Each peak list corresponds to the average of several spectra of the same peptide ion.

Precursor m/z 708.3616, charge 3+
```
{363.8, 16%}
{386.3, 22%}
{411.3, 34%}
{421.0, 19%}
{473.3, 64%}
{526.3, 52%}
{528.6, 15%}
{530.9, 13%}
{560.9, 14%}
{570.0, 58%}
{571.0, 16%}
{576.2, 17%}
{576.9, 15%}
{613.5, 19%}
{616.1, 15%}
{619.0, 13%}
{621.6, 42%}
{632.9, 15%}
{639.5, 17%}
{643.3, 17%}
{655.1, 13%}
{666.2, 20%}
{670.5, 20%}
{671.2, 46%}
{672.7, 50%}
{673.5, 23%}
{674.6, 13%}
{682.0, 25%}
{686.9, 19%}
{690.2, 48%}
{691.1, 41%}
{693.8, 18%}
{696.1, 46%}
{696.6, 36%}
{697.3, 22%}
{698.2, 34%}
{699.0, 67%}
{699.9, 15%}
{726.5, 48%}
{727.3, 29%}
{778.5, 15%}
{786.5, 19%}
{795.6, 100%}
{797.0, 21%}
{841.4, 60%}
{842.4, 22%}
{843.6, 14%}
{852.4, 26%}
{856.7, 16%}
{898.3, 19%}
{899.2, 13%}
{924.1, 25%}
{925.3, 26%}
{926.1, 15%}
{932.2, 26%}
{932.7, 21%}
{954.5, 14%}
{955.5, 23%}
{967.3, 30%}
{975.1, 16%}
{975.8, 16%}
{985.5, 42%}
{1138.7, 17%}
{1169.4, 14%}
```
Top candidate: IFC(cam)LHGGLSPSIDSLDHVR
Estimated confidence: 99%
Mods: carbamidomethylation on C3; Formula: C93H147N27O28S; Calculated mass: 2122.0630 Da; Backbone bonds with an ion: 12 of 18; Protein: Major serine/threonine-protein phosphatase PP2A-2 catalytic subunit (ppa2, P23636); Protein positions: 176-194; Order not shown by the fragments: I1-F2, C3-L4, H5-G6, G7-L8, P10-S11, H17-V18
What each peak is: 795.6 y15^2+ | 841.4 y7 | 570.0 y10^2+ | 526.3 y4 | 726.5 y6 | 985.5 b9 | 698.2 y13^2+ | 411.3 y3 | 932.2 y17^2+ | 842.4 y7 isotope | 613.5 y11^2+ | 1138.7 y10 | 639.5 y5 | 363.8 y6^2+ | 975.1 b18^2+ | 632.9 b12-18^2+ | 954.5 y8

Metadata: The sample comes from Schizosaccharomyces pombe. Fragmentation was carried out by CID. Low-resolution MS/MS; allow 0.5 m/z on fragment masses.